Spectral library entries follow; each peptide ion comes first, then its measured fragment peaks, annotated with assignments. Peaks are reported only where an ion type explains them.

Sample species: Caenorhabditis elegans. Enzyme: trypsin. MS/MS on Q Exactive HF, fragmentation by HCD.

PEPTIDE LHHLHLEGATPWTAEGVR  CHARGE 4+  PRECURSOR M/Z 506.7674
'159.09','100.0' imm W
'175.12','67.5' y1
'251.15','75.8' b2
'331.21','48.4' y3
'460.25','49.9' y4
'469.25','39.0' b8^2
'504.77','25.0' b9^2
'531.29','78.7' y5
'546.29','20.3' y15^3
'555.29','17.3' b10^2
'632.34','65.9' y6
How sure: 99%

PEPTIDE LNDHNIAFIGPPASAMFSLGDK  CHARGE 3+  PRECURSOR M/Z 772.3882
'219.11','7.6' internal AF
'252.13','6.3' internal GPP
'319.16','20.5' y3
'323.17','6.0' internal GPPA
'432.25','11.4' y4
'480.22','8.7' b4
'519.28','9.6' y5
'548.28','6.8' b10^2
'562.28','10.4' y11^2
'594.26','29.3' b5
'610.80','64.2' y12^2
'666.35','11.7' y6
'679.35','9.0' a6
'707.35','28.1' b6
'778.39','46.9' b7
'797.39','8.9' y7
'868.42','11.0' y8
'897.46','8.9' a8
'908.42','6.7' b8-17
'925.45','68.5' b8
'955.46','31.6' y9
'1026.48','21.4' y10
'1038.54','10.8' b9
'1095.56','46.8' b10
'1123.55','100.0' y11
'1220.60','32.0' y12
'1277.63','29.1' y13
How sure: 99%